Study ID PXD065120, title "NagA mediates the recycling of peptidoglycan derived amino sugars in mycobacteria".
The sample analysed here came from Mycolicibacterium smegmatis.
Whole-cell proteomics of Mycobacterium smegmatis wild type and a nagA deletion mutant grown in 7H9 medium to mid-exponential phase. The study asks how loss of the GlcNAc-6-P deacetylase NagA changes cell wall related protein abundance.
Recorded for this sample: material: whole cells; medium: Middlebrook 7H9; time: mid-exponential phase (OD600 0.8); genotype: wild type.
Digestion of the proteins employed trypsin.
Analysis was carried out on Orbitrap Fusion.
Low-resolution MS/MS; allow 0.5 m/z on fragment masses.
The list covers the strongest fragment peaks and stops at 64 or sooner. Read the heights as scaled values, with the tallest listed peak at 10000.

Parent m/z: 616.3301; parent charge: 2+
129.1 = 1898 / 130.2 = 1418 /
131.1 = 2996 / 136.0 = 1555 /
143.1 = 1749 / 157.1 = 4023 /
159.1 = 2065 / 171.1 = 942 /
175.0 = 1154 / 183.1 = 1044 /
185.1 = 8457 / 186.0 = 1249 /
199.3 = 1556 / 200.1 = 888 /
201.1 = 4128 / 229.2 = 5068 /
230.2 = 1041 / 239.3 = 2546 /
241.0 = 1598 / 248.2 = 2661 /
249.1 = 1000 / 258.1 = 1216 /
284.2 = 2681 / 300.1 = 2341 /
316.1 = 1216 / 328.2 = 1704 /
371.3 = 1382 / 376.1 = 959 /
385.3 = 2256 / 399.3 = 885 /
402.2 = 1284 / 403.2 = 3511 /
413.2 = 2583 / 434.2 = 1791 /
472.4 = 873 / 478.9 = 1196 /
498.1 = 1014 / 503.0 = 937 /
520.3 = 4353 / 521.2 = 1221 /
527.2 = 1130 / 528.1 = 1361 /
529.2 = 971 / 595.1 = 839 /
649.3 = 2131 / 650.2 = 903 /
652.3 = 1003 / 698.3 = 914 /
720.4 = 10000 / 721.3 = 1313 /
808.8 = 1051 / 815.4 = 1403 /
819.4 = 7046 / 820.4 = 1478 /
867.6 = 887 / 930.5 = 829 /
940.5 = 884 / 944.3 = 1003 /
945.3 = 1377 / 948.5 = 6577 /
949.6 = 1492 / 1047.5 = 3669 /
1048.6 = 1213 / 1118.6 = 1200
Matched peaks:
| m/z | ion |
|---|---|
| 248.2 | y(2) +TK |
| 376.1 | y(4) +GA |
| 520.3 | y(6) +SG |
| 649.3 | y(7) +E |
| 720.4 | y(8) +A |
| 819.4 | y(9) +V |
| 948.5 | y(10) +E |
| 1047.5 | y(11) +V |
| 1118.6 | y(12) +A |
| 185.1 | b(2) +LA |
| 284.2 | b(3) +V |
| 413.2 | b(4) +E |
| 129.1 | y(1)-H2O |
| 930.5 | y(10)-H2O |
| 157.1 | a(2) |
| 385.3 | a(4) |
| 521.2 | y(6) isotope |
| 650.2 | y(7) isotope |
| 721.3 | y(8) isotope |
| 820.4 | y(9) isotope |
| 949.6 | y(10) isotope |
| 1048.6 | y(11) isotope |
Candidate: LAVEVAESGGATK
Posterior probability: 99%
Modifications: none; Elemental formula: C52H90N14O20; Calculated mass: 1230.6456 Da; Precursor mass error: +0.1 ppm; Share of listed intensity explained: 52%; Bond coverage: 9 of 12; Residues whose order the peaks leave open: S8-G9, G10-A11, T12-K13